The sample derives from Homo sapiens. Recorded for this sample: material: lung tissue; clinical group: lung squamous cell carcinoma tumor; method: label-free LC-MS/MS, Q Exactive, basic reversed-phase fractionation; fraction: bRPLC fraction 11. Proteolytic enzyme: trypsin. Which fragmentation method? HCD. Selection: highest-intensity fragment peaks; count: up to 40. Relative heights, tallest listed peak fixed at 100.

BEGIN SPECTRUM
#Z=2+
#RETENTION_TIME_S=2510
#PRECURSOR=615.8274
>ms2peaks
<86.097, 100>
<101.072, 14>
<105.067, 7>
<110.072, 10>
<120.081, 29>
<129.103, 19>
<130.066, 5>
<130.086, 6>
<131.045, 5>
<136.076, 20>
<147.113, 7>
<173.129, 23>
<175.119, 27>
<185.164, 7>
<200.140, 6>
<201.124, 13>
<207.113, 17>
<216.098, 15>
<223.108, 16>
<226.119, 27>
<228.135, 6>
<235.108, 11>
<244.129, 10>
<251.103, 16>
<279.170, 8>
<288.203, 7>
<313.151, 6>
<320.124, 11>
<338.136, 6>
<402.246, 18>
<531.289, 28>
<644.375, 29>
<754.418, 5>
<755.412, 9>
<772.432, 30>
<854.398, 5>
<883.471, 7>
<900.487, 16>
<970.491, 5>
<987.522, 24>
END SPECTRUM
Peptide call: (carb)-SLSQQIENIR
P(correct): 0.99
Modifications: carbamylation on the N-terminus | Formula: C50H87N17O19 | Monoisotopic mass: 1229.6364 Da | Share of listed intensity explained: 68% | Backbone bonds with an ion: 9 of 9 | From protein: Collagen alpha-1(I) chain (COL1A1, P02452) | Protein's organism: Homo sapiens
Labelled peaks:
L/I immonium: 86.097
Q immonium: 101.072
b1: 131.045
int(LS-CO): 173.129
y1: 175.119
int(NI-CO): 200.140
int(LS): 201.124
int(SQ): 216.098
b2-H2O: 226.119
int(NI): 228.135
b2: 244.129
y2: 288.203
b3-H2O: 313.151
y3: 402.246
y4: 531.289
y5: 644.375
y6-H2O: 754.418
y6-NH3: 755.412
y6: 772.432
y7-NH3: 883.471
y7: 900.487
y8-NH3: 970.491
y8: 987.522